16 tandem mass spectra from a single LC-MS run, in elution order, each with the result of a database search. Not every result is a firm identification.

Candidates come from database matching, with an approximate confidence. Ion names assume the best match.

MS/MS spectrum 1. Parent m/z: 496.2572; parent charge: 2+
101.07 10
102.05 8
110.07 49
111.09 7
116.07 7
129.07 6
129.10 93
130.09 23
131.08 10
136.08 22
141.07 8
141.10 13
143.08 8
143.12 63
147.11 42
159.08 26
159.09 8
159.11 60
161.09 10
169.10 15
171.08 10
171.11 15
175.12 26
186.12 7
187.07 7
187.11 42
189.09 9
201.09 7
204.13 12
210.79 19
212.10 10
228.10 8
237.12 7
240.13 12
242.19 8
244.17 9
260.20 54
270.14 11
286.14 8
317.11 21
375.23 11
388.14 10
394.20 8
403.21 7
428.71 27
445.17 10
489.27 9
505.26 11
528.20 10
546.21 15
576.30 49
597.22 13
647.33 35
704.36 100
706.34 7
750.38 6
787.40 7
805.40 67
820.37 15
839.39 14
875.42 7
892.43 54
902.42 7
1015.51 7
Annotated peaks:
147.11: y1
260.20: y2
375.23: y3
489.27: y4
576.30: y5
647.33: y6
704.36: y7
805.40: y8
403.21: y8++
892.43: y9
187.11: b2
129.10: y1-H2O
130.09: y1-NH3
242.19: y2-H2O
787.40: y8-H2O
394.20: y8-H2O++
169.10: b2-H2O
270.14: b3-H2O
159.11: a2
101.07: internal GA-CO
129.07: internal GA
131.08: internal TG-CO
141.07: internal TG-H2O
159.08: internal TG
161.09: internal ST-CO
171.08: internal ST-H2O
189.09: internal ST
317.11: internal SND
388.14: internal ASND
Suggested sequence: VSTGASNDIK (prob. 0.99)
Modified residues: none
Monoisotopic mass: 990.4982 Da
Precursor mass error: +1.7 ppm
Bonds covered: 9 of 9

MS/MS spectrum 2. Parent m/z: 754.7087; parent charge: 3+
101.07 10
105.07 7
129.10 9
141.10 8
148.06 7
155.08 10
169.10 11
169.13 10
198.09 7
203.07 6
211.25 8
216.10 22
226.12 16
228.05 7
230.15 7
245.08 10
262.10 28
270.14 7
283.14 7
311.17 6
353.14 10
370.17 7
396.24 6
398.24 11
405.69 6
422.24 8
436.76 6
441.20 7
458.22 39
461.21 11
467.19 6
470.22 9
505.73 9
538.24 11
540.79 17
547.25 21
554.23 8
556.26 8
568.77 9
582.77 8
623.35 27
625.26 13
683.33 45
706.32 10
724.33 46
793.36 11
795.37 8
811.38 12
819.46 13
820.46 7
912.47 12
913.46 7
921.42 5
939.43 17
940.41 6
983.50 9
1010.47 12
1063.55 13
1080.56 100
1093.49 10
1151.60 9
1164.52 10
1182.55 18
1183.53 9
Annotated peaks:
148.06: y1
262.10: y2
458.22: y4
683.33: y6
912.47: y8
983.50: y9
1080.56: y10
540.79: y10++
1151.60: y11
216.10: b3
467.19: b6
554.23: b7
625.26: b8
724.33: b9
811.38: b10
939.43: b11
470.22: b11++
1010.47: b12
505.73: b12++
556.26: b13++
1182.55: b14
245.08: y2-NH3
441.20: y4-NH3
1063.55: y10-NH3
198.09: b3-H2O
706.32: b9-H2O
793.36: b10-H2O
921.42: b11-H2O
461.21: b11-H2O++
1093.49: b13-H2O
547.25: b13-H2O++
1164.52: b14-H2O
582.77: b14-H2O++
141.10: internal AP-CO
169.10: internal AP
226.12: internal PQ
230.15: internal TK
270.14: internal TAP
311.17: internal PVN
398.24: internal PATK
422.24: internal PQPV
623.35: internal PATKPQ
101.07: imm(Q)
Suggested sequence: GSAGGHSAVSQATAPATKPQPVNE (prob. 0.99)
Modified residues: none
Monoisotopic mass: 2261.1036 Da
Precursor mass error: +0.3 ppm
Bonds covered: 16 of 23

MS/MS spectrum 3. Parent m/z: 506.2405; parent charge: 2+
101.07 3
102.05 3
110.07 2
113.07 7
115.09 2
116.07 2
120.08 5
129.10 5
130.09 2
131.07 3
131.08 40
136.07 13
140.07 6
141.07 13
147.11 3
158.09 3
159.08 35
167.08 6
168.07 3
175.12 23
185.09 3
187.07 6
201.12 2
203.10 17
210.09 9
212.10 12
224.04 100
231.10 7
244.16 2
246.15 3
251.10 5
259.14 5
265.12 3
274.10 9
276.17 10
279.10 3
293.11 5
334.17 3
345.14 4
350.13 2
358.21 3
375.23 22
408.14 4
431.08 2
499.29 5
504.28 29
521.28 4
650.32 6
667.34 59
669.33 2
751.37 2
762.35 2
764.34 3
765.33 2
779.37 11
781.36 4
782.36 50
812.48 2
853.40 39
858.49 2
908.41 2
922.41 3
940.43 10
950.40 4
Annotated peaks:
175.12: y1
276.17: y2
375.23: y3
504.28: y4
667.34: y5
334.17: y5++
782.36: y6
853.40: y7
940.43: y8
159.08: b2
345.14: b4
158.09: y1-NH3
259.14: y2-NH3
358.21: y3-NH3
765.33: y6-NH3
141.07: b2-H2O
212.10: b3-H2O
131.08: a2
187.07: internal AD
201.12: internal VT
251.10: internal DY-CO
265.12: internal YE-CO
274.10: internal SAD
279.10: internal DY
293.11: internal YE
350.13: internal ADY
408.14: internal DYE
102.05: imm(E)
136.07: imm(Y)
Suggested sequence: ASADYEVTR (prob. 0.99)
Modified residues: none
Monoisotopic mass: 1010.4669 Da
Precursor mass error: -0.4 ppm
Bonds covered: 8 of 8
Likely co-fragmented peptide: TEEEQFAR, 2+, precursor 505.23. Ions: b2 231.10, y2 246.15, y4 521.28, y5 650.32, y6 779.37, y7 908.41

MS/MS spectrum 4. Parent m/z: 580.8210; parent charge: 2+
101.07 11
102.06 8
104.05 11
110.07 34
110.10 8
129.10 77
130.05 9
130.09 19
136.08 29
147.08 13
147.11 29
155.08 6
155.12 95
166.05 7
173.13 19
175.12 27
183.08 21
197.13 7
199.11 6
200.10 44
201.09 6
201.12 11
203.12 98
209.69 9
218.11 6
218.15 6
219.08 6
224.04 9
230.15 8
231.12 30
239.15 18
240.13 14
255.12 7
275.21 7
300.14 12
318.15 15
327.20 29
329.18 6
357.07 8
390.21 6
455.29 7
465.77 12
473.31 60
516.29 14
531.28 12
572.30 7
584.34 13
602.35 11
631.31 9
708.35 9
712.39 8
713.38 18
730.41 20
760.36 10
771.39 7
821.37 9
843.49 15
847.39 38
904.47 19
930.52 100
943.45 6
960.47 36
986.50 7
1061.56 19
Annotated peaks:
147.11: y1
275.21: y2
473.31: y4
602.35: y5
730.41: y6
843.49: y7
930.52: y8
465.77: y8++
1061.56: y9
531.28: y9++
231.12: b2
318.15: b3
129.10: y1-H2O
130.09: y1-NH3
455.29: y4-H2O
584.34: y5-H2O
712.39: y6-H2O
713.38: y6-NH3
300.14: b3-H2O
203.12: a2
572.30: parent-NH3++
173.13: internal SL-CO
199.11: internal PT
201.12: internal SL
219.08: internal MS
230.15: internal TK
327.20: internal PTK
329.18: internal SLQ
101.07: imm(Q)
102.06: imm(E)
104.05: imm(M)
Suggested sequence: VMSLQEPTKK (prob. 0.99)
Modified residues: none
Monoisotopic mass: 1159.6271 Da
Precursor mass error: +0.3 ppm
Bonds covered: 8 of 9
Likely co-fragmented peptide: AQLSEDNNIR, 2+, precursor 580.29. Ions: y1 175.12, b2 200.10, y4 516.29, y5 631.31, y6 760.36, y7 847.39, y8 960.47

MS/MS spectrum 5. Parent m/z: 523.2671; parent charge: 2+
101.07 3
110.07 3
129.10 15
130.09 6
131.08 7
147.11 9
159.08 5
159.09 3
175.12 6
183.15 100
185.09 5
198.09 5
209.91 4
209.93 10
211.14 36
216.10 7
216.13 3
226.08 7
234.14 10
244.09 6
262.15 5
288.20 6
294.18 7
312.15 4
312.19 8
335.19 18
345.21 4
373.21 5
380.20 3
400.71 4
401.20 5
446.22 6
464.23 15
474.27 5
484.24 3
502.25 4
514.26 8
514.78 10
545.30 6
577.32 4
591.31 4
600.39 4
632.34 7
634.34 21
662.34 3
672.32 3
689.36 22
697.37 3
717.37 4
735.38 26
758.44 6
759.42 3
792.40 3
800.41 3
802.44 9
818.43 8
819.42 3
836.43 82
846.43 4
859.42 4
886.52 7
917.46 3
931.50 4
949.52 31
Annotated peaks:
175.12: y1
288.20: y2
474.27: y4
545.30: y5
632.34: y6
689.36: y7
802.44: y8
917.46: y9
244.09: b2
226.08: b2-H2O
101.07: a1
216.10: a2
514.26: parent-H2O++
Suggested sequence: QDIGSAGELR (prob. 0.99)
Modified residues: none
Monoisotopic mass: 1044.5200 Da
Precursor mass error: -0.3 ppm
Bonds covered: 8 of 9

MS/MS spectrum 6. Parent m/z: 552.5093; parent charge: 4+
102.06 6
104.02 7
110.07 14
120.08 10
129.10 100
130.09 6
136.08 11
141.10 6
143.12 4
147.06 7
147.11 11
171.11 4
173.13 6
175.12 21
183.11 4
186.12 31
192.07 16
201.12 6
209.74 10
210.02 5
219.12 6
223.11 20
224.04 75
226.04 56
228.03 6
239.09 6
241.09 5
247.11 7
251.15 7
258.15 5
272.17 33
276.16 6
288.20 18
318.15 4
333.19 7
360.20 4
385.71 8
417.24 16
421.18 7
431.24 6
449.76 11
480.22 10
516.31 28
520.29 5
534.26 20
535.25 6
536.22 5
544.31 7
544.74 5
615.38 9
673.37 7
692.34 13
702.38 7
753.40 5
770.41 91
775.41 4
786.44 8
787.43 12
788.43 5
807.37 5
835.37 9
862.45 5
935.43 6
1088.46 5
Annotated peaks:
175.12: y1
288.20: y2
417.24: y3
516.31: y4
615.38: y5
787.43: y7
251.15: b2
480.22: b8++
544.74: b9++
770.41: y7-NH3
536.22: b9-NH3++
102.06: imm(E)
110.07: imm(H)
Suggested sequence: LHVHDENNEC[+71.0371]GTGDVVEIR (prob. 0.90)

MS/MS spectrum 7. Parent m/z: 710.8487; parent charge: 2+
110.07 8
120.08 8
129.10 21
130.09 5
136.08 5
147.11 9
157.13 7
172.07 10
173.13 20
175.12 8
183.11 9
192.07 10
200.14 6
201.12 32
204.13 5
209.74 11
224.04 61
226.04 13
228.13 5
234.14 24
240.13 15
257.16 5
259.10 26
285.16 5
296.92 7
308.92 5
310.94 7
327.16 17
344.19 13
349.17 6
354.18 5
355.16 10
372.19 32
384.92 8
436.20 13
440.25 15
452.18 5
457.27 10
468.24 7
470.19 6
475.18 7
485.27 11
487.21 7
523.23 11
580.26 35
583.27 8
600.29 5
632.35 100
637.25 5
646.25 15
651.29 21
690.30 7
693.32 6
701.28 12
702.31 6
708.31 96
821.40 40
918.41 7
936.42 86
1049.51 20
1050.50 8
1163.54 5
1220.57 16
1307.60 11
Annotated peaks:
147.11: y1
234.14: y2
349.17: y3
436.20: y4
523.23: y5
580.26: y6
651.29: y7
708.31: y8
821.40: y9
936.42: y10
1049.51: y11
1163.54: y12
1220.57: y13
1307.60: y14
201.12: b2
372.19: b4
485.27: b5
600.29: b6
129.10: y1-H2O
130.09: y1-NH3
690.30: y8-H2O
918.41: y10-H2O
183.11: b2-H2O
240.13: b3-H2O
354.18: b4-H2O
355.16: b4-NH3
468.24: b5-NH3
583.27: b6-NH3
173.13: a2
344.19: a4
457.27: a5
172.07: internal GN
200.14: internal NI-CO
228.13: internal NI
259.10: internal SGN
285.16: internal GNI
Suggested sequence: LSGNIDLGAGSSDSK (prob. 0.50) / LSGNLDLGAGSSDSK (prob. 0.50)

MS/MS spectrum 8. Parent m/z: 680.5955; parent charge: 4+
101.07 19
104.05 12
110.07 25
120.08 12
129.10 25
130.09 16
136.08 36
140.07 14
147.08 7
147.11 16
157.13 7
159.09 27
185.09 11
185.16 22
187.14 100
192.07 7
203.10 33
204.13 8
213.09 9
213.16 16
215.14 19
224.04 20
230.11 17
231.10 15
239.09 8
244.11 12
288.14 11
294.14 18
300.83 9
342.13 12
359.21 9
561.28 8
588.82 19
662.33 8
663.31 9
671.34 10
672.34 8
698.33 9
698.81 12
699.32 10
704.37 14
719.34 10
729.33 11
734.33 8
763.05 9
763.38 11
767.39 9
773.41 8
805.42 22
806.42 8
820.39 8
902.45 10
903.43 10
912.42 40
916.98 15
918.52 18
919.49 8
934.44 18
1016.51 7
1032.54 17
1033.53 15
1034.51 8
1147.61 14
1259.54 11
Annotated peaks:
147.11: y1
204.13: y2
1032.54: y10
767.39: y14++
916.98: y16++
763.05: y20+++
231.10: b2
129.10: y1-H2O
130.09: y1-NH3
671.34: y7-H2O
213.09: b2-H2O
203.10: a2
342.13: internal PDE
101.07: imm(Q)
110.07: imm(H)
120.08: imm(F)
159.09: imm(W)
Suggested sequence: TETTPDELWLVQHHPVFTQGQAGK (prob. 0.90)
Modified residues: none
Monoisotopic mass: 2718.3402 Da
Precursor mass error: +4.7 ppm
Bonds covered: 7 of 23

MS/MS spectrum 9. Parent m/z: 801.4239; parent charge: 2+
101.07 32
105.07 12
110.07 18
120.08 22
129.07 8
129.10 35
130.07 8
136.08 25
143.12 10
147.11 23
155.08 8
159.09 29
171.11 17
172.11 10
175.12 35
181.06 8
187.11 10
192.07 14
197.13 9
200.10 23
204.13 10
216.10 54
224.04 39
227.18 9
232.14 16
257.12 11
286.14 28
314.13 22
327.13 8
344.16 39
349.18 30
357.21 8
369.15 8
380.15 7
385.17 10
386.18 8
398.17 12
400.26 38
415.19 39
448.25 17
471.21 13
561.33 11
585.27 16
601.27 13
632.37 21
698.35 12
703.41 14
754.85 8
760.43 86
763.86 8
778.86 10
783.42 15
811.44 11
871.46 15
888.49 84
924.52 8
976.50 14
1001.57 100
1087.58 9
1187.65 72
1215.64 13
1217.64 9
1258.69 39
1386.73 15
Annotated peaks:
175.12: y1
349.18: y3
448.25: y4
561.33: y5
632.37: y6
703.41: y7
760.43: y8
888.49: y9
1001.57: y10
1187.65: y11
1258.69: y12
1386.73: y13
216.10: b2
344.16: b3
415.19: b4
601.27: b5
871.46: y9-NH3
327.13: b3-NH3
398.17: b4-NH3
129.07: internal GA
172.11: internal QA-CO
187.11: internal VS
200.10: internal QA
257.12: internal QQ
386.18: internal QAW
101.07: imm(Q)
159.09: imm(W)
Suggested sequence: SQQAWLQGAALVSSR (prob. 0.99)
Modified residues: none
Monoisotopic mass: 1600.8322 Da
Precursor mass error: +0.7 ppm
Bonds covered: 12 of 14

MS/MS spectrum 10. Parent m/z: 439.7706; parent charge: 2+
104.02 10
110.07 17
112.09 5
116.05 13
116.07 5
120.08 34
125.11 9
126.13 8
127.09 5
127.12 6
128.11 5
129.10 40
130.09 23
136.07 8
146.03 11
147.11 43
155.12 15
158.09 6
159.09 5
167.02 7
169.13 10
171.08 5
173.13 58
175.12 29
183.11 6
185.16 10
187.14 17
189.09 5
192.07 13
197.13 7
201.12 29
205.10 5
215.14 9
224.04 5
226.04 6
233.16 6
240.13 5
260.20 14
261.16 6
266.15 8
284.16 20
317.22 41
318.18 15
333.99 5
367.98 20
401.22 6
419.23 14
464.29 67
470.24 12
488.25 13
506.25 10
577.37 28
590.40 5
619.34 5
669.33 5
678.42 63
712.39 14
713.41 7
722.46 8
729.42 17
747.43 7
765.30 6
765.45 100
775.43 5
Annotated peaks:
147.11: y1
260.20: y2
317.22: y3
464.29: y4
577.37: y5
678.42: y6
765.45: y7
201.12: b2
619.34: b6
129.10: y1-H2O
130.09: y1-NH3
747.43: y7-H2O
183.11: b2-H2O
284.16: b3-H2O
173.13: a2
171.08: internal ST-H2O
187.14: internal TL-CO
189.09: internal ST
197.13: internal TL-H2O
205.10: internal FG
215.14: internal TL
233.16: internal LF-CO
261.16: internal LF
318.18: internal LFG
419.23: internal TLFG
120.08: imm(F)
Suggested sequence: LSTLFGIK (prob. 0.99)
Modified residues: none
Monoisotopic mass: 877.5273 Da
Precursor mass error: -0.7 ppm
Bonds covered: 7 of 7

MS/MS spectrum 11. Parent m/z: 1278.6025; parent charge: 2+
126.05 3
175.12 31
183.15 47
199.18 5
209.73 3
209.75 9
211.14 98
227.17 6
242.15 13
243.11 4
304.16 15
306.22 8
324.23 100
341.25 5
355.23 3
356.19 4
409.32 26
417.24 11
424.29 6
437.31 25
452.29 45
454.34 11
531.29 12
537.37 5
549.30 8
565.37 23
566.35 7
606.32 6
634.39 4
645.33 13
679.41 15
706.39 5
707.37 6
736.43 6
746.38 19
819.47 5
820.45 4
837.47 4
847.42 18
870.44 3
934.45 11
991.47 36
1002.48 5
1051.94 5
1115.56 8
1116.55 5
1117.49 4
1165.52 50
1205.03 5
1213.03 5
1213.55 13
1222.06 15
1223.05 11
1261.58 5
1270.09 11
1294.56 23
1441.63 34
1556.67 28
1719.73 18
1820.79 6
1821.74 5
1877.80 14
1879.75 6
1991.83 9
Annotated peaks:
175.12: y1
304.16: y2
417.24: y3
531.29: y4
645.33: y5
746.38: y6
847.42: y7
934.45: y8
991.47: y9
1165.52: y10
1294.56: y11
1441.63: y12
1556.67: y13
1719.73: y14
1877.80: y16
1991.83: y17
1222.06: y21++
211.14: b2
324.23: b3
437.31: b4
565.37: b5
679.41: b6
736.43: b7
837.47: b8
1115.56: b10
1051.94: y18-NH3++
1213.55: y21-NH3++
306.22: b3-H2O
819.47: b8-H2O
820.45: b8-NH3
183.15: a2
409.32: a4
537.37: a5
1270.09: parent-NH3++
199.18: internal LL-CO
227.17: internal LL
242.15: internal LQ
243.11: internal QN
355.23: internal LLQ
356.19: internal LQN
452.29: internal PLLQ
Suggested sequence: IPLLQNGTYDFEC[+71.0371]GSTTNNLER (prob. 0.90)

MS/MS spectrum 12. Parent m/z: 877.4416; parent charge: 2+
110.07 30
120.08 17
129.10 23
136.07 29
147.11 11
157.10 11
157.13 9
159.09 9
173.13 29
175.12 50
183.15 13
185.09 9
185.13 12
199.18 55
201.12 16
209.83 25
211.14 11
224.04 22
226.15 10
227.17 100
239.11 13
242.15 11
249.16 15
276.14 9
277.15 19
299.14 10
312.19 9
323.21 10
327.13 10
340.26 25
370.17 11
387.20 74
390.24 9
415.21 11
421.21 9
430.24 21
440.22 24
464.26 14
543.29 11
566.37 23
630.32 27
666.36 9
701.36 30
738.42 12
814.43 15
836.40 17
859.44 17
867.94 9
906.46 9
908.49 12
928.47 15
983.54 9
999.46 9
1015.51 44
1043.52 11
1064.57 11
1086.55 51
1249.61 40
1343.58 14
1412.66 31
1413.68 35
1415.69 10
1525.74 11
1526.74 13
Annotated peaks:
175.12: y1
430.24: y4
666.36: y6
908.49: y8
1064.57: y10
242.15: b3
110.07: imm(H)
Suggested sequence: AGLGMMEGVLEHVPSAR (prob. 0.90)
Modified residues: none
Monoisotopic mass: 1752.8651 Da
Precursor mass error: +2.0 ppm
Bonds covered: 6 of 16

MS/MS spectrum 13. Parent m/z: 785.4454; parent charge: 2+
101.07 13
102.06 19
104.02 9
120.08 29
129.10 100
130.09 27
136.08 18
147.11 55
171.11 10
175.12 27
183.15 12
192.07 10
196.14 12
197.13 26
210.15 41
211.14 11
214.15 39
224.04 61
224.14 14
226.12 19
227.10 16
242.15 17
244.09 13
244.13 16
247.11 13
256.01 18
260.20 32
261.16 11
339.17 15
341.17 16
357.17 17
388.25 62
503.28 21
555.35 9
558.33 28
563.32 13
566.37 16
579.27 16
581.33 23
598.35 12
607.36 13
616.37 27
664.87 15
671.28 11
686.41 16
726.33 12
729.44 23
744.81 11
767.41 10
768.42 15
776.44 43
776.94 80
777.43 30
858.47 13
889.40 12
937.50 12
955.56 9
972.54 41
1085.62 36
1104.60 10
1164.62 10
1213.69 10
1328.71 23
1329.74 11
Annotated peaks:
147.11: y1
260.20: y2
388.25: y4
503.28: y5
616.37: y6
729.44: y7
972.54: y9
1085.62: y10
1213.69: y11
607.36: y11++
664.87: y12++
242.15: b2
357.17: b3
598.35: b5
129.10: y1-H2O
130.09: y1-NH3
224.14: b2-H2O
339.17: b3-H2O
581.33: b5-NH3
937.50: b8-NH3
1164.62: b10-H2O
101.07: a1
214.15: a2
776.44: parent-H2O++
776.94: parent-NH3++
244.09: internal NE
244.13: internal DK
102.06: imm(E)
Suggested sequence: QLDKLNELLDGALK (prob. 0.99)
Modified residues: none
Monoisotopic mass: 1568.8774 Da
Precursor mass error: -0.7 ppm
Bonds covered: 10 of 13

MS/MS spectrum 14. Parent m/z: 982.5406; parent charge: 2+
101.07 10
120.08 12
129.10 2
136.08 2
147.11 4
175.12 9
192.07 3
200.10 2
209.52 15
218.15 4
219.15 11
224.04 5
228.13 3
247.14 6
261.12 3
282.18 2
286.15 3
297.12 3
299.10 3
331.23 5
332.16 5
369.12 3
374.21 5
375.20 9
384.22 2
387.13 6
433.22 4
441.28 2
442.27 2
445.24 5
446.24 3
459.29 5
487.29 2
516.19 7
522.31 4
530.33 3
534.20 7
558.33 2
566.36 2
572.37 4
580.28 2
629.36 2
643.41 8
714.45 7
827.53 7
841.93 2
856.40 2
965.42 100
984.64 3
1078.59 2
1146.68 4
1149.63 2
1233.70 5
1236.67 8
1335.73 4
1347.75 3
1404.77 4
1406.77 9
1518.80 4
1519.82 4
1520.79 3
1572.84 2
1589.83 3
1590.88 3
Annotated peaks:
147.11: y1
218.15: y2
331.23: y3
459.29: y4
572.37: y5
643.41: y6
714.45: y7
827.53: y8
1146.68: y11
1233.70: y12
1347.75: y13
1404.77: y14
1518.80: y15
1589.83: y16
247.14: b2
375.20: b3
446.24: b4
129.10: y1-H2O
441.28: y4-H2O
442.27: y4-NH3
1572.84: y16-NH3
219.15: a2
384.22: internal AALQ
101.07: imm(Q)
120.08: imm(F)
136.08: imm(Y)
Suggested sequence: FVQANGNSYGVLAALQLAK (prob. 0.90)
Modified residues: none
Monoisotopic mass: 1963.0527 Da
Precursor mass error: +7.1 ppm
Bonds covered: 15 of 18

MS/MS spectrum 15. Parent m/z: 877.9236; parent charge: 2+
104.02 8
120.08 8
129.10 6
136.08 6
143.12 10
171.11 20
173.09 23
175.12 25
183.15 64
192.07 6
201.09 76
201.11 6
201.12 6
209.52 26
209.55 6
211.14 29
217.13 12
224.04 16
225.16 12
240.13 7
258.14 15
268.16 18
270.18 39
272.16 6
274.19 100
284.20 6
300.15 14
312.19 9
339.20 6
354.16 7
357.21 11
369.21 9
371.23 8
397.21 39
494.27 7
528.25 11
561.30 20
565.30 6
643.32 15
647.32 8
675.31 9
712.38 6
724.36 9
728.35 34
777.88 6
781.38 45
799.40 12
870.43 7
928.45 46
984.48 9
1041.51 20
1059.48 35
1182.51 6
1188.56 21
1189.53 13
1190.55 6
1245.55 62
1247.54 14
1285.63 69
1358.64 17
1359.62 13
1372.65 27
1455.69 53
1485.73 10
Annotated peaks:
175.12: y1
274.19: y2
561.30: y5
724.36: y6
781.38: y7
928.45: y8
1059.48: y9
1245.55: y11
1358.64: y12
1455.69: y13
728.35: y13++
777.88: y14++
201.09: b2
300.15: b3
397.21: b4
173.09: a2
272.16: a3
369.21: a4
143.12: internal LG-CO
171.11: internal LG
183.15: internal PL-CO
211.14: internal PL
268.16: internal PLG
528.25: internal PLGEM
675.31: internal PLGEMF
120.08: imm(F)
136.08: imm(Y)
Suggested sequence: AEVPLGEMFGYATDVR (prob. 0.99)
Modified residues: none
Monoisotopic mass: 1753.8345 Da
Precursor mass error: -1.1 ppm
Bonds covered: 11 of 15

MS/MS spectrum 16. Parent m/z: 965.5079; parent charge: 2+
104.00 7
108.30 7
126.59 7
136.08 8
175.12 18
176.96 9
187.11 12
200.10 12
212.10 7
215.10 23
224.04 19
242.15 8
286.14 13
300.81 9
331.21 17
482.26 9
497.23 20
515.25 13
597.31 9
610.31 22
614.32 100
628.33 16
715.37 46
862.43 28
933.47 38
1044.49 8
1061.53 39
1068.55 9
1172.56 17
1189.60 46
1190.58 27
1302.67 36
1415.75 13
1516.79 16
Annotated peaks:
175.12: y1
331.21: y3
614.32: y6
715.37: y7
862.43: y8
933.47: y9
1061.53: y10
1189.60: y11
1302.67: y12
1415.75: y13
1516.79: y14
215.10: b2
286.14: b3
515.25: b5
628.33: b6
1068.55: b10
597.31: y6-NH3
1044.49: y10-NH3
1172.56: y11-NH3
497.23: b5-H2O
610.31: b6-H2O
187.11: a2
200.10: internal AQ
242.15: internal LQ
Suggested sequence: DVAQTLLQQAFTPGEGVR (prob. 0.99)
Modified residues: none
Monoisotopic mass: 1928.9956 Da
Precursor mass error: +2.9 ppm
Bonds covered: 13 of 17

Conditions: Digest: trypsin. Mass spectrometer: Q Exactive HF.